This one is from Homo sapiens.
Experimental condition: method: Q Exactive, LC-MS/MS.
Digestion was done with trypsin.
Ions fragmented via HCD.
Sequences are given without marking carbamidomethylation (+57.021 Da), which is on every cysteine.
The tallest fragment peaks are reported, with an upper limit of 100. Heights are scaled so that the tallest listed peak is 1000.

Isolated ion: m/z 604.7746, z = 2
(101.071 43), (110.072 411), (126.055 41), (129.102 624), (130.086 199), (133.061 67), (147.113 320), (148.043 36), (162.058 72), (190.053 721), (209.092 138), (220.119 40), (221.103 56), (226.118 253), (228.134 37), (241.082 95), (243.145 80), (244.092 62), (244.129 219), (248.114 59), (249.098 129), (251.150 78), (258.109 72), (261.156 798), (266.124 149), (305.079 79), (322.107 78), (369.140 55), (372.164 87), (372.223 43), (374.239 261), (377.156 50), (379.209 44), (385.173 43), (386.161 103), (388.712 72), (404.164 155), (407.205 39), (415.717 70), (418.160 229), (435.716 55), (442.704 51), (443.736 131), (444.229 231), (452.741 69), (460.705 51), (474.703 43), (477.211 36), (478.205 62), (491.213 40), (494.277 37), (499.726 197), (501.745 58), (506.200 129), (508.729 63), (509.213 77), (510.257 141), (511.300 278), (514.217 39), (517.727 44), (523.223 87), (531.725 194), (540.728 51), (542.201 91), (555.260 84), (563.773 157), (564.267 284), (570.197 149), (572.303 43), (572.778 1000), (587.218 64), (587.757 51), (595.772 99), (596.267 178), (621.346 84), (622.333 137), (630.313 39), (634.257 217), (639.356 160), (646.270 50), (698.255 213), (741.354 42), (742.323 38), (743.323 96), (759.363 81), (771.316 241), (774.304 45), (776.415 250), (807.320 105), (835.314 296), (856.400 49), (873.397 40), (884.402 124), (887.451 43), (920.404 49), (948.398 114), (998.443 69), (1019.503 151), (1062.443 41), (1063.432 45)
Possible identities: {"[+42.0106]-M[+15.9949]DQHQHLNK": "90%"}
Formula: C49H77N17O17S
Precursor mass error: -4.8 ppm
Order not shown by the fragments: none
Ion assignments: 101.071 -> Q immonium; 110.072 -> H immonium; 129.102 -> y(1)-18; 130.086 -> y(1)-17; 147.113 -> y(1); 162.058 -> a(1); 190.053 -> b(1); 228.134 -> int LN; 241.082 -> b(2)-64; 243.145 -> y(2)-18; 244.092 -> int DQ; 244.129 -> y(2)-17; 251.150 -> int HL; 261.156 -> y(2); 266.124 -> int QH; 305.079 -> b(2); 369.140 -> b(3)-64; 374.239 -> y(3); 379.209 -> int QHL; 388.712 -> y(6)^2+; 418.160 -> b(6)^2+; 444.229 -> y(7)-17^2+; 452.741 -> y(7)^2+; 474.703 -> b(7)^2+; 494.277 -> y(4)-17; 501.745 -> y(8)-17^2+; 506.200 -> b(4)-64; 509.213 -> int DQHQ; 510.257 -> y(8)^2+; 511.300 -> y(4); 531.725 -> b(8)^2+; 542.201 -> a(4); 570.197 -> b(4); 572.778 -> precursor-64^2+; 595.772 -> precursor-18^2+; 596.267 -> precursor-17^2+; 622.333 -> y(5)-17; 634.257 -> b(5)-64; 639.356 -> y(5); 698.255 -> b(5); 771.316 -> b(6)-64; 776.415 -> y(6); 807.320 -> a(6); 835.314 -> b(6); 884.402 -> b(7)-64; 887.451 -> y(7)-17; 920.404 -> a(7); 948.398 -> b(7); 998.443 -> b(8)-64; 1019.503 -> y(8); 1062.443 -> b(8)